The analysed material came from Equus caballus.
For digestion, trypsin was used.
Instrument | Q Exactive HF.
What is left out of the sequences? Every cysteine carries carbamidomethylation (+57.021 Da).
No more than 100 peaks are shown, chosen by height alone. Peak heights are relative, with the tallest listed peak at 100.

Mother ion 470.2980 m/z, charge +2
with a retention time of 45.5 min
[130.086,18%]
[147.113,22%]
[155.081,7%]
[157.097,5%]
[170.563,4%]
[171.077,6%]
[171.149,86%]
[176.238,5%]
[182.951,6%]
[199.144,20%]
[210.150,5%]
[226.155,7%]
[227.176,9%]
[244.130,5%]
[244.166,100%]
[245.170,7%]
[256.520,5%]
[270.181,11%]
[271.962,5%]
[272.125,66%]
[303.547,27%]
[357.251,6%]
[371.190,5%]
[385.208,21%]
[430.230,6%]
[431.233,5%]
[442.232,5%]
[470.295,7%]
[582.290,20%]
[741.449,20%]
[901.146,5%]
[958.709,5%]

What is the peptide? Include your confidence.
1. VVDGVLLPK	firm

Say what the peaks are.
y2 244.166
a2 171.149
int(VDG) 272.125
y1 147.113
int(DGVL) 385.208
y7 741.449
b2 199.144
y1-NH3 130.086
int(GVL) 270.181
int(LL) 227.176
y2 iso1 245.170
precursor^2 470.295
y2-H2O 226.155
y3 357.251
b4 371.190
int(GV) 157.097

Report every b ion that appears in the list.
b2 and b4.

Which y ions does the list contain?
y1, y2, y3 and y7.